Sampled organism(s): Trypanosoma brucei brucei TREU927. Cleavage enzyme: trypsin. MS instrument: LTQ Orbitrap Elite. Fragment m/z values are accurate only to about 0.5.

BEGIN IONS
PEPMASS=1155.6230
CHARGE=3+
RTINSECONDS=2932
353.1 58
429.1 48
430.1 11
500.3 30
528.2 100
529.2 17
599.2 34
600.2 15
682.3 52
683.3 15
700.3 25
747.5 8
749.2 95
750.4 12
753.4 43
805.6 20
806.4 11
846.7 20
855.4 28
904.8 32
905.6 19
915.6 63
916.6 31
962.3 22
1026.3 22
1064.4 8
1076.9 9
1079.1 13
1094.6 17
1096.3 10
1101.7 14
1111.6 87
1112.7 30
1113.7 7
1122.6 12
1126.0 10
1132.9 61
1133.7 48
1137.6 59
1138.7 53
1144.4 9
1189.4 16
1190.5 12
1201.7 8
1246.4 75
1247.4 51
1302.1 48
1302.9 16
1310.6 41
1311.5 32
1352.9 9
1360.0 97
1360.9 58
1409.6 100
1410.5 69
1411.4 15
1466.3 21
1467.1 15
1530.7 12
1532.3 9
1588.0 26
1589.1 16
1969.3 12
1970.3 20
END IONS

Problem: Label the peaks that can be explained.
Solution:
700.3,y12²⁺
749.2,y13²⁺ +P
805.6,y14²⁺ +I
855.4,y15²⁺ +V
904.8,y16²⁺ +V
962.3,y17²⁺ +D
1026.3,y18²⁺ +Q
1132.9,y20²⁺ +NV
1189.4,y21²⁺ +I
1246.4,y22²⁺ +N
1310.6,y23²⁺ +Q
1360.0,y24²⁺ +V
1409.6,y25²⁺ +V
1466.3,y26²⁺ +I
1530.7,y27²⁺ +E
1101.7,y29³⁺ +KN
747.5,b6
1201.7,b10
1969.3,b17
1532.3,b27²⁺
1094.6,y9-H2O

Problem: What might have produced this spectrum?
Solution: YKNEIVVQNINVQDVVIPASESRPEQIVQR (0.99)

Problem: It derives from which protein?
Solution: KOW domain-containing protein (Tb03.30P12.320, Q57ZE0), residues 171 to 200.